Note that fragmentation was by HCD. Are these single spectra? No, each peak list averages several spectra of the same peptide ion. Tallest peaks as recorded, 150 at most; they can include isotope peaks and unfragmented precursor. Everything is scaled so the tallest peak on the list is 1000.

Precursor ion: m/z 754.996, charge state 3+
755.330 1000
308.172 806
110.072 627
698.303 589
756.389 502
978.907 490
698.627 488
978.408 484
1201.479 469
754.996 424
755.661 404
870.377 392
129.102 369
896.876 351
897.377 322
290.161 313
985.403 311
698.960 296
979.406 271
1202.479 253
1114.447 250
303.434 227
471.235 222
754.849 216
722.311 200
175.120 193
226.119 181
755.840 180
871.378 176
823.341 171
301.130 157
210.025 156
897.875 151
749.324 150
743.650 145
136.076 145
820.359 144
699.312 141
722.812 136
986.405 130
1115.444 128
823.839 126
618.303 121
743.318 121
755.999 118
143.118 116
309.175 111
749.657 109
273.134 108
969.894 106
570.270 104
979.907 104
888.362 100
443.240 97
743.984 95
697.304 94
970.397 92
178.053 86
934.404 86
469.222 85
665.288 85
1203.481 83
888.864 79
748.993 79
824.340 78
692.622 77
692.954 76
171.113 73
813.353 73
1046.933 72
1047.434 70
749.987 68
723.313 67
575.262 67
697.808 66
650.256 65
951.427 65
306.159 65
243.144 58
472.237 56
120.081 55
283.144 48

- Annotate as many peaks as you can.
  110.072 = imm. H, 120.081 = imm. F, 136.076 = imm. Y, 143.118 = a2, 171.113 = b2, 175.120 = y1, 243.144 = int. NK, 273.134 = int. HY-CO, 290.161 = b3-H2O, 301.130 = int. HY, 306.159 = y2, 308.172 = b3, 309.175 = b3 isotope, 443.240 = a4, 469.222 = y3, 471.235 = b4, 472.237 = b4 isotope, 570.270 = y4, 618.303 = b5, 665.288 = y11++, 697.304 = b12++, 697.808 = b12++ isotope, 698.303 = y17+++, 698.627 = y17+++ isotope, 698.960 = y17+++ 2nd isotope, 722.311 = y12++, 722.812 = y12++ isotope, 723.313 = y12++ 2nd isotope, 748.993 = prec-H2O+++, 749.324 = prec-NH3+++, 749.657 = prec-NH3+++ isotope, 749.987 = prec-NH3+++ 2nd isotope, 754.996 = prec+++, 755.330 = prec+++ isotope, 755.661 = prec+++ 2nd isotope, 755.999 = prec+++ 3rd isotope, 813.353 = y6, 820.359 = b7, 823.341 = y14++, 823.839 = y14++ isotope, 824.340 = y14++ 2nd isotope, 870.377 = y7, 871.378 = y7 isotope, 888.362 = y15-NH3++, 888.864 = y15-NH3++ isotope, 896.876 = y15++, 897.377 = y15++ isotope, 897.875 = y15++ 2nd isotope, 934.404 = b8, 969.894 = y16-NH3++, 970.397 = y16-NH3++ isotope, 978.408 = y16++, 978.907 = y16++ isotope, 979.406 = y16++ 2nd isotope, 979.907 = y16++ 3rd isotope, 985.403 = y8, 986.405 = y8 isotope, 1046.933 = y17++, 1047.434 = y17++ isotope, 1114.447 = y9, 1115.444 = y9 isotope, 1201.479 = y10, 1202.479 = y10 isotope, 1203.481 = y10 2nd isotope

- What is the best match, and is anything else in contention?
  GLHYFSDNKSEDGDQTYMR
ID confidence: 99%